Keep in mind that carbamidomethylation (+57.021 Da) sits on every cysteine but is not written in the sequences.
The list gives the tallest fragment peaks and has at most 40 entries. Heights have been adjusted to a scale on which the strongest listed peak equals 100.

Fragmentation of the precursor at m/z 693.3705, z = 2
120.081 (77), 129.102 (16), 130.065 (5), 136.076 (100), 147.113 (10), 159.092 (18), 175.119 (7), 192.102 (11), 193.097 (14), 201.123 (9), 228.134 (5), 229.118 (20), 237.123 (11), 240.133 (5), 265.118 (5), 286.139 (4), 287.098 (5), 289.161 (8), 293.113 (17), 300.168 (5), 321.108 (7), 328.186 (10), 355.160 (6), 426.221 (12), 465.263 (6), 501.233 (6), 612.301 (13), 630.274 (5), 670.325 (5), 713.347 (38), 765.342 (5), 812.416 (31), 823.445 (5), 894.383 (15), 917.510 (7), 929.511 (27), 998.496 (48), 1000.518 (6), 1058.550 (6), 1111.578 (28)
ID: LDVQ(deam)PDMNVLLK (70%)
Peak identities:
120.081 77 ?
129.102 16 y1-H2O
130.065 5 ?
136.076 100 ?
147.113 10 y1
159.092 18 ?
175.119 7 ?
192.102 11 ?
193.097 14 ?
201.123 9 a2
228.134 5 ?
229.118 20 b2
237.123 11 ?
240.133 5 ?
265.118 5 ?
286.139 4 ?
287.098 5 ?
289.161 8 ?
293.113 17 ?
300.168 5 ?
321.108 7 ?
328.186 10 b3
355.160 6 ?
426.221 12 ?
465.263 6 y8²⁺
501.233 6 ?
612.301 13 ?
630.274 5 ?
670.325 5 ?
713.347 38 ?
765.342 5 ?
812.416 31 ?
823.445 5 ?
894.383 15 ?
917.510 7 ?
929.511 27 y8
998.496 48 ?
1000.518 6 ?
1058.550 6 y9
1111.578 28 ?

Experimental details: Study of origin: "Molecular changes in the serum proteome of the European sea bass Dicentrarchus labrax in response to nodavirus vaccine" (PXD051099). Species: Dicentrarchus labrax. Sample conditions: material: blood serum. Digested with trypsin. For these measurements the instrument was Orbitrap Exploris 480.